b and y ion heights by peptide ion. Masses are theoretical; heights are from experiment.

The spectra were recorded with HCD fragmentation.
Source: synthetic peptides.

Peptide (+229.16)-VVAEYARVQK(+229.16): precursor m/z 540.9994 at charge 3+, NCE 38
252.6708 / 40 "y2^2", 302.2050 / 40 "y3^2", 329.2386 / 659 "b1", 376.2757 / 629 "y1", 380.2556 / 60 "y4^2", 415.7741 / 90 "y5^2"
428.3070 / 320 "b2", 497.3058 / 959 "y6^2", 499.3441 / 360 "b3", 504.3343 / 769 "y2", 509.7978 / 370 "b7^2", 559.3320 / 40 "b8^2"
561.8271 / 90 "y7^2", 597.3456 / 330 "y8^2", 603.4027 / 569 "y3", 623.3613 / 110 "b9^2", 628.3867 / 999 "b4", 646.8798 / 759 "y9^2"
791.4501 / 240 "b5", 830.5410 / 10 "y5", 862.4872 / 80 "b6", 993.6043 / 10 "y6", 1122.6469 / 20 "y7", 1193.6840 / 30 "y8"

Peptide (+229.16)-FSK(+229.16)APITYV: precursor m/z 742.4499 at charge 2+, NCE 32
281.1496 / 70 "y2", 377.2386 / 100 "b1", 382.1973 / 30 "y3", 446.7865 / 350 "b4^2", 464.2707 / 30 "b2", 495.3128 / 100 "b5^2"
551.8549 / 889 "b6^2", 592.3341 / 70 "y5", 602.3787 / 999 "b7^2", 683.9104 / 500 "b8^2", 821.5286 / 50 "b3", 892.5657 / 90 "b4"
1020.6291 / 20 "y7", 1102.7025 / 40 "b6", 1107.6611 / 50 "y8", 1203.7501 / 20 "b7"

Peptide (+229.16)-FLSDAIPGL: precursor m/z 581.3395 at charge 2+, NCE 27
189.1234 / 10 "y2", 286.1761 / 999 "y3", 490.3227 / 10 "b2", 692.3817 / 50 "b4", 763.4188 / 260 "b5", 876.5028 / 669 "b6"

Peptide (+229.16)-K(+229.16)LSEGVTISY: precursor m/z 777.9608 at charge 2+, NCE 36
182.0812 / 130 "y1", 269.1132 / 180 "y2", 487.3078 / 669 "b5^2", 536.8420 / 729 "b6^2", 587.3658 / 999 "b7^2", 643.9078 / 140 "b8^2"
687.4238 / 90 "b9^2", 700.5121 / 60 "b2", 787.5442 / 40 "b3", 916.5868 / 130 "b4", 973.6083 / 270 "b5", 1072.6766 / 190 "b6"
1173.7244 / 190 "b7", 1286.8083 / 20 "b8"

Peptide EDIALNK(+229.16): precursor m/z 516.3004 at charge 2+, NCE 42
245.0768 / 899 "b2", 358.1609 / 190 "b3", 376.2757 / 639 "y1", 429.1980 / 30 "b4", 490.3187 / 999 "y2", 603.4027 / 549 "y3"
674.4398 / 420 "y4", 787.5239 / 20 "y5"

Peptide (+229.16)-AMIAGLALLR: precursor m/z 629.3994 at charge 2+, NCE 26
175.1190 / 999 "y1", 288.2030 / 60 "y2", 301.2073 / 539 "b1", 401.2871 / 30 "y3", 432.2478 / 440 "b2", 472.3242 / 60 "y4"
545.3318 / 320 "b3", 585.4083 / 30 "y5", 616.3690 / 240 "b4"

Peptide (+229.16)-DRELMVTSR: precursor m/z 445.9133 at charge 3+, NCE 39
175.1190 / 979 "y1", 251.1528 / 420 "b2^2", 262.1510 / 140 "y2", 315.6741 / 350 "b3^2", 345.1971 / 340 "b1", 363.1987 / 749 "y3"
372.2161 / 200 "b4^2", 437.7363 / 500 "b5^2", 462.2671 / 999 "y4", 487.2705 / 350 "b6^2", 496.2713 / 420 "y8^2", 537.7944 / 230 "b7^2"
581.3104 / 240 "b8^2", 593.3076 / 699 "y5", 706.3916 / 250 "y6", 835.4342 / 150 "y7", 874.4654 / 70 "b5"